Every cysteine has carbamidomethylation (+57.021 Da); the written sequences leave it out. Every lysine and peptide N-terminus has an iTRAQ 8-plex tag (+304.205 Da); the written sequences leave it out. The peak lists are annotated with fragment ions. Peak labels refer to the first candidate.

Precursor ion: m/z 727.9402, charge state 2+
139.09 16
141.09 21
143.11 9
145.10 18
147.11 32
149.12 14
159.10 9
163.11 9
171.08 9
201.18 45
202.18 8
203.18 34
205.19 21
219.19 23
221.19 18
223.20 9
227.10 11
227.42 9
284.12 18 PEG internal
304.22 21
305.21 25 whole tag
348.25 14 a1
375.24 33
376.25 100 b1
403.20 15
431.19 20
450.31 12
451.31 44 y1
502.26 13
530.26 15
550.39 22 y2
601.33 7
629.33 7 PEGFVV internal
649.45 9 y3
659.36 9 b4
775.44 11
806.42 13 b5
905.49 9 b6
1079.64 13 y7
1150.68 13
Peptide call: APEGFVVK - almost certain
Modified residues: only the fixed ones
Elemental formula: C54[13C]14H111N15[15N]2O17
Calculated mass: 1453.8754 Da
Explained intensity: 37%
Measured neutral mass: 1453.866 Da

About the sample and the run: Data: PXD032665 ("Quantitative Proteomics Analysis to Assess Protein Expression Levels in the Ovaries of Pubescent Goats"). Sample origin: Capra hircus. Experimental condition: strain: Anhui white goat; material: ovary; itraq mix: prepubertal and pubertal ovaries. Digested with trypsin. Instrument for these spectra: Q Exactive HF.